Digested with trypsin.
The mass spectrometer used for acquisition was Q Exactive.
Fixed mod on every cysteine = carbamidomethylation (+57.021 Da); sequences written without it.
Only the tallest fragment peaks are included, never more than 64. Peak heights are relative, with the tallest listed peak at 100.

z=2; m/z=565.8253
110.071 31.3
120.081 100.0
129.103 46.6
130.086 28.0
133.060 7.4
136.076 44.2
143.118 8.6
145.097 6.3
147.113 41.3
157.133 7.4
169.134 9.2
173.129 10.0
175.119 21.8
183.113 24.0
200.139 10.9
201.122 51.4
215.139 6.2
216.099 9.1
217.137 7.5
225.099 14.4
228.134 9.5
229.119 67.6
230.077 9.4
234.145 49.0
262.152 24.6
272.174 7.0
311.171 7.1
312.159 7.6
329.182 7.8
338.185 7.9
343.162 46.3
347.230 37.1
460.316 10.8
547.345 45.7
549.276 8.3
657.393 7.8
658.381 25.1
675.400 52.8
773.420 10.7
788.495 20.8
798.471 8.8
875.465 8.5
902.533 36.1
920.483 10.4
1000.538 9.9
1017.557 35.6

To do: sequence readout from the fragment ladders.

Neutral precursor mass: 1129.636 Da, from m/z 565.8253 at charge 2+.

From a start of water plus a proton (19.018), the y ions read from the C-terminal end:
y1 147.113: +128.095 = K
y2 234.145: +87.032 = S
y3 347.230: +113.085 = L/I
y4 460.316: +113.086 = L/I
y5 547.345: +87.029 = S
y6 675.400: +128.055 = Q
y7 788.495: +113.095 = L/I
y8 902.533: +114.038 = N
y9 1017.557: +115.024 = D
Final y -> MH+: 113.09 = L/I

From a start of one proton (1.007), the b ions read from the N-terminal end:
b2 229.119: +228.112 = possibly D + L/I, or E + V, or M + P (order not shown)
b3 343.162: +114.043 = N

matched_peptide = LDNLQSILSK; calculated_mass = 1129.634 Da. The steps do not tell L from I, so the letters chosen there are not shown by the ladders.

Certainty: 99%
Matched peaks: {"y1": 147.113, "y2": 234.145, "y3": 347.230, "y4": 460.316, "y5": 547.345, "y6": 675.400, "y7": 788.495, "y8": 902.533, "y9": 1017.557, "b2": 229.119, "b3": 343.162, "y1-H2O": 129.103, "y1-NH3": 130.086, "y6-H2O": 657.393, "y6-NH3": 658.381, "y9-NH3": 1000.538, "a2": 201.122, "internal-NL-CO": 200.139, "internal-QS": 216.099, "internal-NL": 228.134, "internal-DN": 230.077, "internal-LQS-H2O": 311.171, "internal-LQS": 329.182}